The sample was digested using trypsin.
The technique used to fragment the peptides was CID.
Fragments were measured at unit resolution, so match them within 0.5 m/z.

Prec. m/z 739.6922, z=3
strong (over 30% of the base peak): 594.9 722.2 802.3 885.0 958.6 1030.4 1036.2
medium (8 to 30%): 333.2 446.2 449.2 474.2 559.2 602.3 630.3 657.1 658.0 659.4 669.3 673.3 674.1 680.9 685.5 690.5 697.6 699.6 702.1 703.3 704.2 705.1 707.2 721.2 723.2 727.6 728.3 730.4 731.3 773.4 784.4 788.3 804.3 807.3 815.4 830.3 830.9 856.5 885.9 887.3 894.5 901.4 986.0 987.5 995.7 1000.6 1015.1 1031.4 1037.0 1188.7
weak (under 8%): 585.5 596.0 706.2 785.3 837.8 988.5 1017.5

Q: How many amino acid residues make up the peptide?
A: It contains 20 residues.

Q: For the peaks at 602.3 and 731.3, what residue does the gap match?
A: It works out to 129.0, which fits glutamate (E) (residue mass 129.0).

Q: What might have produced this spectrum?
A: STLFPNFGSMFSVAEQQQAK (confidence 99%)

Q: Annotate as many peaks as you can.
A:
  474.2 y4
  602.3 y5
  731.3 y6
  802.3 y7
  901.4 y8
  885.0 y16(2+)
  958.6 y17(2+)
  1015.1 y18(2+)
  449.2 b4
  807.3 b7
  1000.6 b18(2+)
  1036.2 b19(2+)
  784.4 y7-H2O

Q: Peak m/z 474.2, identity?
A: The signal at m/z 474.2 is annotated y4: the last 4 residues (QQAK), charge 1+.